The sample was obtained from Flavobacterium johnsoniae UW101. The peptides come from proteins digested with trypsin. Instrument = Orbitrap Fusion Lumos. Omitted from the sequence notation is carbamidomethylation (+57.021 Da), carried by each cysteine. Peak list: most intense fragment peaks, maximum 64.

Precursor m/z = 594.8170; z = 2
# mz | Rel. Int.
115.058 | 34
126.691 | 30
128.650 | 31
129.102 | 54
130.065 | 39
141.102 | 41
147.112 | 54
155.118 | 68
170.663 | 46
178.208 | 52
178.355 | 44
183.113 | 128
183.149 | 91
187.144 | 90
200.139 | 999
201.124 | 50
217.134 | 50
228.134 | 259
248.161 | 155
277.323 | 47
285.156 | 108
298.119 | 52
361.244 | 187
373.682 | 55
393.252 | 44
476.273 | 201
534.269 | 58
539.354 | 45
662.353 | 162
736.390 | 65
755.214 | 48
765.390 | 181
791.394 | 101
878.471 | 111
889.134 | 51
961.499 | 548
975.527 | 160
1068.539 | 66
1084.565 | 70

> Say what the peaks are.
y1	147.112
y2	248.161
y3	361.244
y4	476.273
y5	662.353
y6	791.394
y8	961.499
b2	228.134
b3	285.156
y1-18	129.102
a2	200.139

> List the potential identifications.
NIGLEWDITK
ID confidence: almost certain

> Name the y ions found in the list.
y1, y2, y3, y4, y5, y6 and y8.

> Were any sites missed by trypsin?
None were missed.

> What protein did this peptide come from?
Uncharacterized protein (Fjoh_0601, A5FMD1), residues 1483 to 1492.

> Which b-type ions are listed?
b2 and b3.